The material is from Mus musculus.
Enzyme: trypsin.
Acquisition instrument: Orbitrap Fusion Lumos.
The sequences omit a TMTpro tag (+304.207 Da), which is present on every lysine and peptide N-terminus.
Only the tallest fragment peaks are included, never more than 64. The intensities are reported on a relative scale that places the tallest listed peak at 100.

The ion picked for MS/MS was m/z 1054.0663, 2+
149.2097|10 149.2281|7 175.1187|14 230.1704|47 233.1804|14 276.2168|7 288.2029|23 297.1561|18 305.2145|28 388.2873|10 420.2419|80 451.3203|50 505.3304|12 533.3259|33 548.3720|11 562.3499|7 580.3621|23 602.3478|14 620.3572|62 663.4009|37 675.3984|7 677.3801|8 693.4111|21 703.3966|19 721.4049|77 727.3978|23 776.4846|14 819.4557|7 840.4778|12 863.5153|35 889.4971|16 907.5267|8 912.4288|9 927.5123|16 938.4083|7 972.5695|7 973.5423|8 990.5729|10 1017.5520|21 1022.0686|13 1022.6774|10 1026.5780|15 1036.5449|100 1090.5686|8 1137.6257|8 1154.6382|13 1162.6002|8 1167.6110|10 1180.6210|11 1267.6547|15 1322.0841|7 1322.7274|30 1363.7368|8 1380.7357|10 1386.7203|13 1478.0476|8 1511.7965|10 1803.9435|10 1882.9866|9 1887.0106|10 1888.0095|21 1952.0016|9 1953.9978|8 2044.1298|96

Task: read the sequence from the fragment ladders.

Precursor neutral mass is 2106.118 Da (m/z 1054.0663, charge state 2+).

y ladder, starting at 19.018 for water plus a proton, read from the C-terminus:
y1 451.3203: +432.3025 = K(+304.21)
y2 580.3621: +129.0418 = E
y3 727.3978: +147.0357 = M(+15.99)
y4 840.4778: +113.0800 = L/I
y5 927.5123: +87.0345 = S
y6 1090.5686: +163.0563 = Y
y? 1386.7203: +296.1517 = a gap (residues unknown)
Delta mass, final y ion to intact peptide (MH+): 720.41 = a gap (residues unknown)

b ladder, read from the N-terminal end, beginning with a proton (1.007):
b1 420.2419: +419.2346 = D with the terminal +304.21
b2 533.3259: +113.0840 = L/I
b3 620.3572: +87.0313 = S
b4 721.4049: +101.0477 = T
b6 889.4971: +168.0922 = a gap consistent with A + P
b7 1017.5520: +128.0549 = Q
b8 1180.6210: +163.0690 = Y
b9 1267.6547: +87.0337 = S
b10 1380.7357: +113.0810 = L/I
What is left from the last b ion to MH+ less water: 708.38 = a gap (residues unknown)

Reading, N- to C-terminus: DLST[168.0922]QYSLM(+15.99)EK (unresolved stretches are given as masses). Leu and Ile weigh the same, so both are written L.

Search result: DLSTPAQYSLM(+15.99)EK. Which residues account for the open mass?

PA weighs 168.090, for the gap of 168.0922.
Calculated mass 2106.116 Da; observed 2106.118 Da.

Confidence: 99%
Labelled peaks: 297.16: int PAQ, 305.21: tag ion, 420.24: b1, 451.32: y1, 505.33: a2, 533.33: b2, 562.35: y2-H2O, 580.36: y2, 602.35: b3-H2O, 620.36: b3, 663.40: y3-CH4SO, 693.41: a4, 703.40: b4-H2O, 721.40: b4, 727.40: y3, 776.48: y4-CH4SO, 840.48: y4, 863.52: y5-CH4SO, 889.50: b6, 927.51: y5, 1017.55: b7, 1022.07: p-CH4SO++, 1026.58: y6-CH4SO, 1090.57: y6, 1154.64: y7-CH4SO, 1162.60: b8-H2O, 1180.62: b8, 1267.65: b9, 1322.73: y9-CH4SO, 1380.74: b10, 1386.72: y9